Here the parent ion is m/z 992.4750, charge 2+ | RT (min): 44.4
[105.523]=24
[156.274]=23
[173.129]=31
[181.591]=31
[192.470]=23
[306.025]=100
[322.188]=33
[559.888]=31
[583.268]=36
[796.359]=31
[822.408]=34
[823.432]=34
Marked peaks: 322.19 (y2 +FR), 822.41 (y7), 173.13 (a2), 583.27 (int. PQLED)
Top hit: SIEYSPQLEDAGSREFR 60%

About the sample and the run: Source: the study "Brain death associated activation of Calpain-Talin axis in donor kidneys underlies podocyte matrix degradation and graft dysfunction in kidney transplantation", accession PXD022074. The sample under study is from Homo sapiens. Recorded for this sample: run type: fraction series; material: kidney cortex biopsy, pooled; fraction: gel slice 03. Proteins were subjected to digestion with trypsin. Instrument used: Q Exactive HF.